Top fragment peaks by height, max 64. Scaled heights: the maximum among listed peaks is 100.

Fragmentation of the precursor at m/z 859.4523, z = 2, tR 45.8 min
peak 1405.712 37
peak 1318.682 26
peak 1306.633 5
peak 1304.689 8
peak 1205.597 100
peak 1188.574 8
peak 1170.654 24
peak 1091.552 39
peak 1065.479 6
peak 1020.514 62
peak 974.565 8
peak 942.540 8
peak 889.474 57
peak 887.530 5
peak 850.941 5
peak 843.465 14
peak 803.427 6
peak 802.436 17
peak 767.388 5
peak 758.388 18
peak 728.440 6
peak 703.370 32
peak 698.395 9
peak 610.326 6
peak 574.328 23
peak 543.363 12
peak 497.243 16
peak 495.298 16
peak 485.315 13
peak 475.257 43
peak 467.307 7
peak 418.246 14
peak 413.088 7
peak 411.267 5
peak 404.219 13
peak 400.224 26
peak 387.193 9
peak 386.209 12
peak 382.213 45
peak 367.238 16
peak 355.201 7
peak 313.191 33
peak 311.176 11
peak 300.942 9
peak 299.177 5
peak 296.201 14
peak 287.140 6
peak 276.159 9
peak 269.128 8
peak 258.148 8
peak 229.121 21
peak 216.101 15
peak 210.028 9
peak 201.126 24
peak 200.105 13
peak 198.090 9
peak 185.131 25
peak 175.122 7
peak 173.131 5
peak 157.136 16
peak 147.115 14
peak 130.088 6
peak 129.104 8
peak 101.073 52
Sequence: LAQSINAMSVEVAQEK, secure, 99%
PTMs: none; Chemical formula: C72H124N20O26S; Calculated mass: 1716.8716 Da; Explained intensity: 79%; Backbone bonds with an ion: 14 of 15; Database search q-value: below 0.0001; Measured neutral mass: 1716.890 Da
Ions assigned: 147.115 is y1, 276.159 is y2, 404.219 is y3, 475.257 is y4, 574.328 is y5, 703.370 is y6, 802.436 is y7, 889.474 is y8, 1020.514 is y9, 1091.552 is y10, 1205.597 is y11, 1318.682 is y12, 1405.712 is y13, 767.388 is y14 2+, 185.131 is b2, 313.191 is b3, 400.224 is b4, 698.395 is b7, 129.104 is y1-H2O, 130.088 is y1-NH3, 258.148 is y2-H2O, 386.209 is y3-H2O, 387.193 is y3-NH3, 1188.574 is y11-NH3, 758.388 is y14-H2O 2+, 382.213 is b4-H2O, 495.298 is b5-H2O, 610.326 is b6-NH3, 157.136 is a2, 850.941 is parent-NH3 2+, 173.131 is internal-SI-CO, 198.090 is internal-QS-H2O, 200.105 is internal-AQ, 201.126 is internal-SI, 216.101 is internal-QS, 229.121 is internal-VE, 269.128 is internal-AQS-H2O, 287.140 is internal-AQS, 299.177 is internal-INA, 101.073 is imm(Q)

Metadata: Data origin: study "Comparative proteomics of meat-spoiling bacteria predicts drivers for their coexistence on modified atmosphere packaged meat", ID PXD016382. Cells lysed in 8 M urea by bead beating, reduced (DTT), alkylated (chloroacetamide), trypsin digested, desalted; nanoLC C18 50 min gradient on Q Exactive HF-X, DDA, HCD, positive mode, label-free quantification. Proteolysis: trypsin. The instrument was Q Exactive HF-X, and the fragmentation method was HCD.